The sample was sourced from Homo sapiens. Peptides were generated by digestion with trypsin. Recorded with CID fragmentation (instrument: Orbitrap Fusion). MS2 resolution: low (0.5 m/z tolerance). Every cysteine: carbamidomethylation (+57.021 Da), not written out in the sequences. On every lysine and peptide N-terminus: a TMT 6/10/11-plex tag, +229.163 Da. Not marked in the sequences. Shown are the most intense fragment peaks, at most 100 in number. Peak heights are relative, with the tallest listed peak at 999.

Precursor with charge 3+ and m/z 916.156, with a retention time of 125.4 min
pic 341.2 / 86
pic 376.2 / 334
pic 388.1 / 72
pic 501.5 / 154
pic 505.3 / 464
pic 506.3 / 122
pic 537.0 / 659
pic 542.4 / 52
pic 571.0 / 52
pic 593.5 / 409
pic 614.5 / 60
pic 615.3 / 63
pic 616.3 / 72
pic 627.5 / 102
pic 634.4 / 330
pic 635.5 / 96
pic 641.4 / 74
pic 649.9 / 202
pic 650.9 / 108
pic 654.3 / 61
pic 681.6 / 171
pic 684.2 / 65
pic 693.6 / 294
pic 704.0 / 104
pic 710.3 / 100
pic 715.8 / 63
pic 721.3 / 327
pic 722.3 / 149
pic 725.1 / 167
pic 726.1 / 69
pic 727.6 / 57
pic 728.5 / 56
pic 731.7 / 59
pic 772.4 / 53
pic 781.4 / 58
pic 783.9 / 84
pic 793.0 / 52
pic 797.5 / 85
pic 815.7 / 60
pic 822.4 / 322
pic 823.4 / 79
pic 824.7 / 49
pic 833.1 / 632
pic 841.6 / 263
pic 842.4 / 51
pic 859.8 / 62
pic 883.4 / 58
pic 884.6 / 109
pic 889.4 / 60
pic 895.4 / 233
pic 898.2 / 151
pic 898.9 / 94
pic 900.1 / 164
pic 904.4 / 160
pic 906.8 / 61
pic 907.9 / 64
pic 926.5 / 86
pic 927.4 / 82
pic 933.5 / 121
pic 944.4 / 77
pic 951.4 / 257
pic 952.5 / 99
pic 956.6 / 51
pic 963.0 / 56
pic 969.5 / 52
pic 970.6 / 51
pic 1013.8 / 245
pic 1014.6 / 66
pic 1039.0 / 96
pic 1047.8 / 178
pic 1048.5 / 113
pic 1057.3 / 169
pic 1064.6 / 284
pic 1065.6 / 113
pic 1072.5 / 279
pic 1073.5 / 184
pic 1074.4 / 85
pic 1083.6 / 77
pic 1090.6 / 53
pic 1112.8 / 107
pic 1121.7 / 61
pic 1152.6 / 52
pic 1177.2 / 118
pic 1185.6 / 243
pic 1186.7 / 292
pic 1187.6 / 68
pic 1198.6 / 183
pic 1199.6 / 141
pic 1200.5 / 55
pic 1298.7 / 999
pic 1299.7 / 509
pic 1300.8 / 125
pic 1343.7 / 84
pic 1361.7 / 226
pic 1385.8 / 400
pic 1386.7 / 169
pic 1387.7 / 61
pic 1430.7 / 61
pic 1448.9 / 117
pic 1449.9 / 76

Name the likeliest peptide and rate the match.
ENTGQQNAIISPTVLETSEEK
How sure: 99%

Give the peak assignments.
376.2 is y1, 505.3 is y2, 506.3 is y2 iso1, 537.0 is b8++, 593.5 is b9++, 616.3 is y3-H2O, 634.4 is y3, 635.5 is y3 iso1, 649.9 is b10++, 681.6 is y10++, 693.6 is b11++, 721.3 is y4, 722.3 is y4 iso1, 725.1 is y11++, 772.4 is y12-H2O++, 781.4 is y12++, 822.4 is y5, 823.4 is y5 iso1, 833.1 is b14-H2O++, 933.5 is y6-H2O, 951.4 is y6, 952.5 is y6 iso1, 963.0 is b16++, 1013.8 is b17++, 1057.3 is b18++, 1064.6 is y7, 1065.6 is y7 iso1, 1072.5 is b8, 1073.5 is b8 iso1, 1112.8 is b19-H2O++, 1121.7 is b19++, 1177.2 is b20-H2O++, 1185.6 is b9, 1298.7 is b10, 1299.7 is b10 iso1, 1343.7 is y10-H2O, 1361.7 is y10, 1385.8 is b11, 1386.7 is b11 iso1, 1430.7 is y11-H2O, 1448.9 is y11, 1449.9 is y11 iso1

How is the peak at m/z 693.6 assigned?
The ion b11++ accounts for m/z 693.6: the first 11 residues (ENTGQQNAIIS), charge 2+.

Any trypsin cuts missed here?
Count: 0.

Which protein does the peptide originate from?
Microtubule-actin cross-linking factor 1, isoforms 1/2/3/4/5 (MACF1, Q9UPN3), residues 3288 to 3308.

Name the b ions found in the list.
b8, b9, b10, b11, b16, b17, b18 and b19.